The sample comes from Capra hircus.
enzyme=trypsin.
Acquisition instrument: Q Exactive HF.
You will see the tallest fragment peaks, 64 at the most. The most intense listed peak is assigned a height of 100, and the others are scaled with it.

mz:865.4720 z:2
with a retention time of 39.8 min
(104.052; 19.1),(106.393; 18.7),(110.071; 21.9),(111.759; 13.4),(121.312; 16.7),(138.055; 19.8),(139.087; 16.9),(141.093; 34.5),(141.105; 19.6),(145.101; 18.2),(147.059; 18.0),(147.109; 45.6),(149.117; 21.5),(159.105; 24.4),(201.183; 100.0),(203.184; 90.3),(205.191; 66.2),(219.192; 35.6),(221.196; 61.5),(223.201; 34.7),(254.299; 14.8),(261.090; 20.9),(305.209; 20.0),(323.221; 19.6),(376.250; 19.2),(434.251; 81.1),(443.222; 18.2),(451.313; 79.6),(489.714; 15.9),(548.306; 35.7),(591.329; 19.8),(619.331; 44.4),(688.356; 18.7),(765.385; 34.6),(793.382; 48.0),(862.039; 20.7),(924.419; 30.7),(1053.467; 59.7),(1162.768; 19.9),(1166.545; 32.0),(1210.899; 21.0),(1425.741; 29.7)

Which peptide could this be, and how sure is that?
(+304.21)-ENAC(+71.04)MELLK(+304.21) (0.90)

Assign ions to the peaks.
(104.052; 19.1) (Imm-M),(106.393; 18.7) (unknown),(110.071; 21.9) (unknown),(111.759; 13.4) (unknown),(121.312; 16.7) (unknown),(138.055; 19.8) (unknown),(139.087; 16.9) (unknown),(141.093; 34.5) (unknown),(141.105; 19.6) (unknown),(145.101; 18.2) (unknown),(147.059; 18.0) (unknown),(147.109; 45.6) (unknown),(149.117; 21.5) (unknown),(159.105; 24.4) (unknown),(201.183; 100.0) (unknown),(203.184; 90.3) (unknown),(205.191; 66.2) (unknown),(219.192; 35.6) (unknown),(221.196; 61.5) (unknown),(223.201; 34.7) (unknown),(254.299; 14.8) (unknown),(261.090; 20.9) (unknown),(305.209; 20.0) (unknown),(323.221; 19.6) (unknown),(376.250; 19.2) (unknown),(434.251; 81.1) (b1),(443.222; 18.2) (unknown),(451.313; 79.6) (y1),(489.714; 15.9) (unknown),(548.306; 35.7) (b2),(591.329; 19.8) (a3),(619.331; 44.4) (b3),(688.356; 18.7) (unknown),(765.385; 34.6) (a4),(793.382; 48.0) (b4),(862.039; 20.7) (unknown),(924.419; 30.7) (b5),(1053.467; 59.7) (b6),(1162.768; 19.9) (unknown),(1166.545; 32.0) (b7),(1210.899; 21.0) (unknown),(1425.741; 29.7) (unknown)